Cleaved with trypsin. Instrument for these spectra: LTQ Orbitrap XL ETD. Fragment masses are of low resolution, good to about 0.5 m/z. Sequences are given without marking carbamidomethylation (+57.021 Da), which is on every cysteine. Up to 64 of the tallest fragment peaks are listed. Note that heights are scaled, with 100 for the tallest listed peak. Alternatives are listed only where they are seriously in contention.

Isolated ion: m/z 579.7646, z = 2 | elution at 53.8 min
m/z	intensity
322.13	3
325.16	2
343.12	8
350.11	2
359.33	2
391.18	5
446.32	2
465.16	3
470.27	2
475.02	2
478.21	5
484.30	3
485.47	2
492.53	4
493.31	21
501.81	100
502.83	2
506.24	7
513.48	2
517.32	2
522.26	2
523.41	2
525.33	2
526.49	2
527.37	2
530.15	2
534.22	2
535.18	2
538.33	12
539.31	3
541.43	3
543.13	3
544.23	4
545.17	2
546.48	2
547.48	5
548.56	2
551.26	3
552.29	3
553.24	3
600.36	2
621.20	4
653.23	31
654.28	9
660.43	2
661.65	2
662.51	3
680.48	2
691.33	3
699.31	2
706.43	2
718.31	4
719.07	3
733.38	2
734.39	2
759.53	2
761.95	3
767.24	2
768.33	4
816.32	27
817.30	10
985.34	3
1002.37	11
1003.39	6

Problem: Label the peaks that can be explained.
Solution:
y3 +SER 391.18
y4 +F 538.33
y5 +D 653.23
y6 +Y 816.32
y7 +W 1002.37
y7++ 501.81
y8++ +V 551.26
b3 +GVW 343.12
b4 +Y 506.24
b5 +D 621.20
b6 +F 768.33
y7-NH3 985.34
a4 478.21
y4 isotope 539.31
y5 isotope 654.28
y6 isotope 817.30
y7 isotope 1003.39

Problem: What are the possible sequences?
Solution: GVWYDFSER
Conf.: 0.99

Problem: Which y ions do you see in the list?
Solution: y3, y4, y5, y6, y7 and y8.

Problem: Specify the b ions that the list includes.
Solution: b3, b4, b5 and b6.